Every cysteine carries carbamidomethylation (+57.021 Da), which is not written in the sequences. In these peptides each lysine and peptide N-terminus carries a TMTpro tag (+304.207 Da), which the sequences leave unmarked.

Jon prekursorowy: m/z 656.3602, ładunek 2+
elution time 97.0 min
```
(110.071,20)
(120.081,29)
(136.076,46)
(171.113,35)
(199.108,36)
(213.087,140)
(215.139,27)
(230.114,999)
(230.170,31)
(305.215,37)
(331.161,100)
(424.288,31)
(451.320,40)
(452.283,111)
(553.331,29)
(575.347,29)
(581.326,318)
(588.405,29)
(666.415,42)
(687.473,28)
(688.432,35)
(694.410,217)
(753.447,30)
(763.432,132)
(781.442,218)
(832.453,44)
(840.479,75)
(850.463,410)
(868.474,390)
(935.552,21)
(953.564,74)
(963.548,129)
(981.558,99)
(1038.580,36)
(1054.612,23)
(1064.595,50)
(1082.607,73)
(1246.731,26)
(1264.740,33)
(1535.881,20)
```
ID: FELSSITPN [99%]
Modified residues: only the fixed ones | Chemical formula: C53[13C]7H95N11[15N]2O19 | Theoretical neutral mass: 1310.7043 Da | Explained intensity: 90% | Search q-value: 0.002 | Source protein: Fructose-2,6-bisphosphatase TIGAR (Tigar, A0A0G2K8S8) | Protein's organism: Rattus norvegicus
Assigned peaks:
m/z 120.081: imm. F
m/z 171.113: int TP-CO
m/z 199.108: int TP
m/z 213.087: y2-NH3+
m/z 215.139: int IT
m/z 230.114: y2+
m/z 305.215: intact tag
m/z 331.161: y3+
m/z 424.288: a1+
m/z 452.283: b1+
m/z 553.331: a2+
m/z 581.326: b2+
m/z 666.415: a3+
m/z 694.410: b3+
m/z 753.447: a4+
m/z 763.432: b4-H2O+
m/z 781.442: b4+
m/z 840.479: a5+
m/z 850.463: b5-H2O+
m/z 868.474: b5+
m/z 953.564: a6+
m/z 963.548: b6-H2O+
m/z 981.558: b6+
m/z 1054.612: a7+
m/z 1064.595: b7-H2O+
m/z 1082.607: b7+

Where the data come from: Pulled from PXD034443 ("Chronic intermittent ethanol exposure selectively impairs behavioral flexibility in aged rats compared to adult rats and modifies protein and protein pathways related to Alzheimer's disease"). The sample is from Rattus norvegicus. Experimental condition: material: hippocampus; time: young adult (8 weeks old at start); tmt mix: ethanol gavage and water gavage rats; fraction: 4. The protein sample was treated with trypsin for digestion. Data acquired on Q Exactive HF.